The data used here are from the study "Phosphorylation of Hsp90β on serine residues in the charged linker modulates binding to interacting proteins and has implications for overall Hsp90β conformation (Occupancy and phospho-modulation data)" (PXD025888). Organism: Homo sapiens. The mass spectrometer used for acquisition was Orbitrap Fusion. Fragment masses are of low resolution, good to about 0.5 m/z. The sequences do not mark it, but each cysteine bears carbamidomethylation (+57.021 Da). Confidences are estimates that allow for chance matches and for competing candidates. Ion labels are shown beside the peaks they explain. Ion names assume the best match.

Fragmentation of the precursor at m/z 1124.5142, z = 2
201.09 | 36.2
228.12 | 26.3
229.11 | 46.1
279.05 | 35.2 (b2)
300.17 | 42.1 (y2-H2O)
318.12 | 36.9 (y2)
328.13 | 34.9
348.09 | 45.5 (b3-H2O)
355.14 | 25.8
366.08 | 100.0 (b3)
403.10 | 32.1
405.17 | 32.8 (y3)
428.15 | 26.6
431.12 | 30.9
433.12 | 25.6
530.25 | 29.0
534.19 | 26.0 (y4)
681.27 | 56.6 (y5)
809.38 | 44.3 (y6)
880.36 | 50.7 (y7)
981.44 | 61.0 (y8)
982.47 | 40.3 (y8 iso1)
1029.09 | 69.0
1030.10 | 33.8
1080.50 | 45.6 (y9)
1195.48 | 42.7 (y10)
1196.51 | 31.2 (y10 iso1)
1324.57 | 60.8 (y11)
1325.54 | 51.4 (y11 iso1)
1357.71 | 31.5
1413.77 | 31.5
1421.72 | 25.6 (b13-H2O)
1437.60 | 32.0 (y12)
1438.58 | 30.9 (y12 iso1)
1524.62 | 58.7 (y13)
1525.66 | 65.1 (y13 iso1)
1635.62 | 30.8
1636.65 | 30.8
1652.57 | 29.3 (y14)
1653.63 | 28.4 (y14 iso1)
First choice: YDSMVQSLEDVTAQFESYK(+8.01)
Chance of being right: 0.99
Modifications: a heavy SILAC label on K19 | Formula: C92[13C]6H146N20[15N]2O36S | Cleavages seen: 15 of 18 | From protein: Hyaluronan mediated motility receptor (HMMR, O75330) | Position in protein: 445-463